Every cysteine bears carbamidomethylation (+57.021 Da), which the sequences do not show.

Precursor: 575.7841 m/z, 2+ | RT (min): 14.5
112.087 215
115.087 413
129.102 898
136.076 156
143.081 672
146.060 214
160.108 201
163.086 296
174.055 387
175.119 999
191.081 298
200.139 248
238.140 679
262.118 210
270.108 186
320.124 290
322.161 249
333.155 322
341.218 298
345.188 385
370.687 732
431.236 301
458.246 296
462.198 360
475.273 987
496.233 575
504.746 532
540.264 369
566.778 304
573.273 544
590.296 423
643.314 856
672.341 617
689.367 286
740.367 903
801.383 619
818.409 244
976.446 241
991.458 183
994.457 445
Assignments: 112.087 -> immonium R-NH3 | 115.087 -> a2+ | 143.081 -> b2+ | 175.119 -> y1+ | 262.118 -> internal AW[Trp->Kynurenin] | 320.124 -> internal W[Trp->Kynurenin]E | 333.155 -> b3+ | 345.188 -> y6++ | 458.246 -> y4-NH3+ | 462.198 -> b4+ | 475.273 -> y4+ | 496.233 -> y8-NH3++ | 504.746 -> y8++ | 540.264 -> y9++ | 566.778 -> p-H2O++ | 573.273 -> y5-NH3+ | 590.296 -> y5+ | 672.341 -> y6-NH3+ | 689.367 -> y6+ | 801.383 -> y7-NH3+ | 818.409 -> y7+ | 976.446 -> b9+ | 991.458 -> y8-NH3+
Peptide candidates:
- AAW[Trp->Kynurenin]EVDSGRR (fairly confident)
Modified residues: oxidation to kynurenine on W3 | Monoisotopic mass: 1149.5527 Da | Mass error: +0.8 ppm | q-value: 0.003

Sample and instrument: The specimen is from Homo sapiens. Recorded for this sample: material: right atrium biopsy; clinical group: mitral valve regurgitation; fraction: 10. enzyme=trypsin. Fragmentation was carried out by HCD, with Q Exactive as the instrument.